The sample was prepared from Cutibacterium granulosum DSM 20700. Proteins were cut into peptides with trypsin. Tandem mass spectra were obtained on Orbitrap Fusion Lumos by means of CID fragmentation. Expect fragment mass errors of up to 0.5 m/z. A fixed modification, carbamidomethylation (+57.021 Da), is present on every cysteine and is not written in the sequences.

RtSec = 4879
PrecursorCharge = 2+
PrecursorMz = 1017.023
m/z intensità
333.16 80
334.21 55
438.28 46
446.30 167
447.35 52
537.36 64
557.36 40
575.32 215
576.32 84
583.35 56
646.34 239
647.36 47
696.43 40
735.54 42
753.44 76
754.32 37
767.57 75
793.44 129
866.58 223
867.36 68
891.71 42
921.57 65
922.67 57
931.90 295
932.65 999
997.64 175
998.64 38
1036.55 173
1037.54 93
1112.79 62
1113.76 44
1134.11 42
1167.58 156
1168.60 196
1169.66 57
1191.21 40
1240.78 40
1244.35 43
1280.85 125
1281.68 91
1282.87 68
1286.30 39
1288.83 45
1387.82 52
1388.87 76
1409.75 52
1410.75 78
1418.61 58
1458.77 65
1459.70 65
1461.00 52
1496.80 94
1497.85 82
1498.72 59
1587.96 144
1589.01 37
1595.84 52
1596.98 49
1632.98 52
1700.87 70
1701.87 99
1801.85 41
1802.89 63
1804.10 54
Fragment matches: 333.16: y3; 446.30: y4; 575.32: y5; 646.34: y6; 793.44: y7; 921.57: y8; 1036.55: y9; 1167.58: y10; 1280.85: y11; 1409.75: y12; 1496.80: y13; 1595.84: y14; 931.90: y17++; 438.28: b5; 537.36: b6; 753.44: b8; 866.58: b9; 997.64: b10; 1240.78: b12; 1387.82: b13; 1458.77: b14; 1587.96: b15; 1700.87: b16; 1801.85: b17; 557.36: y5-H2O; 735.54: b8-H2O; 447.35: y4 isotope; 576.32: y5 isotope; 647.36: y6 isotope; 754.32: b8 isotope; 998.64: b10 isotope; 1037.54: y9 isotope; 1281.68: y11 isotope; 1459.70: b14 isotope; 1497.85: y13 isotope; 1589.01: b15 isotope; 1596.98: y14 isotope
Best hit: AVPGIVSEIMDQFAELTGR
ID confidence: high, 99%
Other contenders: nothing close
Intensity explained: 58%
Cleavages seen: 14 of 18
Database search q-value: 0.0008
Cleavage: one end was not made by the enzyme
Order taken from the database: A1-V2, P3-I5, G18-R19